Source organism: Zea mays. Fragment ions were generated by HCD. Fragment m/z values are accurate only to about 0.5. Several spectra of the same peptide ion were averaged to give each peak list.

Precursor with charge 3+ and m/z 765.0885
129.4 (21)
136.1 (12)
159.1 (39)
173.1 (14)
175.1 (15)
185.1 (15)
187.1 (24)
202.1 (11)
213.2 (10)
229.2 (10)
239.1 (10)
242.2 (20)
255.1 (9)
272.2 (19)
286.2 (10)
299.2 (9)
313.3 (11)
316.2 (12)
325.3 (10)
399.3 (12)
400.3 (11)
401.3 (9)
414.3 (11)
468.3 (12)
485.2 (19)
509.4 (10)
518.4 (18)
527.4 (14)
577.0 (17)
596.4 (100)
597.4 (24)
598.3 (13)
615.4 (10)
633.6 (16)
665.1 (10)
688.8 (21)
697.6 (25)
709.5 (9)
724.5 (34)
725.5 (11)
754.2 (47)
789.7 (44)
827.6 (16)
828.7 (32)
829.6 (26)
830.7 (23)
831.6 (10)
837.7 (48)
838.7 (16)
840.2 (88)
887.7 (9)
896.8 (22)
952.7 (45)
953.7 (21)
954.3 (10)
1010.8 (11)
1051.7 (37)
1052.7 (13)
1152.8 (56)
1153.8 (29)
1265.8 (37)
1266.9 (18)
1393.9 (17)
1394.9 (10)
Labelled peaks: y1 = 175.1, y2 = 272.2, y5 = 596.4, y6 = 724.5, y7 = 837.7, y8 = 952.7, y9 = 1051.7, y10 = 1152.8, y10^2+ = 577.0, y11 = 1265.8, y11^2+ = 633.6, y12 = 1393.9, y12^2+ = 697.6, y13^2+ = 754.2, y14^2+ = 789.7, y15^2+ = 840.2, y16^2+ = 896.8, y18^2+ = 1010.8, b2 = 187.1, b6 = 615.4, y16-H2O^2+ = 887.7, b5-NH3 = 485.2, a2 = 159.1, y5 isotope = 597.4, y6 isotope = 725.5, y7 isotope = 838.7, y9 isotope = 1052.7, y10 isotope = 1153.8, y11 isotope = 1266.9, y12 isotope = 1394.9
Assignment: DASNNLTALQLTVDLKPNLPR
Chance of being right: 99%
Stretches of unproven order: D1-A2, P17-L19